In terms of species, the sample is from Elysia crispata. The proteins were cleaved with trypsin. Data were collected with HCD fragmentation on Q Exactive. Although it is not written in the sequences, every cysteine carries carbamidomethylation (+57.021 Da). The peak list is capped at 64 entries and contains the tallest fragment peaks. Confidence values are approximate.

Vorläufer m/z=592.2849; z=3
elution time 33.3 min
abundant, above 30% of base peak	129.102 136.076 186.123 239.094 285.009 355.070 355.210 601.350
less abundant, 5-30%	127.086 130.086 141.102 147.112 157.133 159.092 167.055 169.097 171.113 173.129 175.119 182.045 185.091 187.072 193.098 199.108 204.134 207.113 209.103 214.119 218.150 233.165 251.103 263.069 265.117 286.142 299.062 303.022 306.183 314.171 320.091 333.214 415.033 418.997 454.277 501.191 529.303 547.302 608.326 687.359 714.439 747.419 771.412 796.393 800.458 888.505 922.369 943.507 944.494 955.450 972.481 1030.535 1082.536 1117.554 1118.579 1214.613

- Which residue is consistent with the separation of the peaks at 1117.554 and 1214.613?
  The spacing comes out at 97.059. That corresponds to proline (P), residue mass 97.053.

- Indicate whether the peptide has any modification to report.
  Yes, modified as follows: oxidation on M6.

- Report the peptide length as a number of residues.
  18 residues long.

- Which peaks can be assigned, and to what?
  129.102  y1-H2O
130.086  y1-NH3
147.112  y1
218.150  y2
355.210  y3
454.277  y4
601.350  y5
714.439  y6
943.507  y9
1030.535  y10
1117.554  y11
1214.613  y12

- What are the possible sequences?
  GAIGDM(+15.99)PSSGGDIFVHAK
Certainty: near certain, 99%

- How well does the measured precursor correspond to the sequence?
  The calculated value is m/z 592.2858, and the resulting error is -1.5 ppm.

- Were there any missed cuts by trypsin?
  No site was missed.